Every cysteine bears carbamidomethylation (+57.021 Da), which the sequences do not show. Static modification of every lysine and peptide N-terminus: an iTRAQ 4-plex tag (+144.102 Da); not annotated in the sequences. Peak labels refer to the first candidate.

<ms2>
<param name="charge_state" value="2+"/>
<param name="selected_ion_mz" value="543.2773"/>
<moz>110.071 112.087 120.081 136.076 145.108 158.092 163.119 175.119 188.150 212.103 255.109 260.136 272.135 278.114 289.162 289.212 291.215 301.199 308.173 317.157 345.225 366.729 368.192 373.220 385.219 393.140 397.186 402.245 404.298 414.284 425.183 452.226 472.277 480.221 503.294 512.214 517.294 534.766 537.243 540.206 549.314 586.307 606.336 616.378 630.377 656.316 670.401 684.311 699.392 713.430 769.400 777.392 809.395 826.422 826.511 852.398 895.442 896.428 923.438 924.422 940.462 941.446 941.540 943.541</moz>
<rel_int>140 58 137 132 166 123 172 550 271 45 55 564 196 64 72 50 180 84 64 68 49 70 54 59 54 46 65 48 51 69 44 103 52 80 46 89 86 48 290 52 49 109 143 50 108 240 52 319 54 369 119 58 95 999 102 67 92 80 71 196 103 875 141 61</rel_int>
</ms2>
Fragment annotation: 175.119: y1, 289.162: y2, 402.245: y3, 549.314: y4, 606.336: y5, 769.400: y6, 826.422: y7, 260.136: b1, 317.157: b2, 480.221: b3, 537.243: b4, 684.311: b5, 158.092: y1-NH3, 272.135: y2-NH3, 385.219: y3-NH3, 809.395: y7-NH3, 452.226: a3, 656.316: a5, 534.766: parent-NH3 2+, 278.114: GYG internal, 425.183: GYGF internal, 112.087: imm(R-NH3), 120.081: imm(F), 136.076: imm(Y), 145.108: intact tag
Interpretation: N[Deamidated]GYGFINR
Match confidence: confident, 99%
PTMs: deamidation on N1
Molecular formula: C46[13C]3H72N13[15N]O14
Theoretical neutral mass: 1084.5423 Da
Mass error: -2.1 ppm
Cleavages seen: 7 of 7

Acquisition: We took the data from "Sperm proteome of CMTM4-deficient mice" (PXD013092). The sample analysed here came from Mus musculus. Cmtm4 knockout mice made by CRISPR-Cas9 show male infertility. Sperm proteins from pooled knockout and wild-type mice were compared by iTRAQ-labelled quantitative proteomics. Recorded for this sample: material: sperm; itraq mix: Cmtm4 knockout and wild type. The enzyme used for digestion was trypsin. The data come from Q Exactive.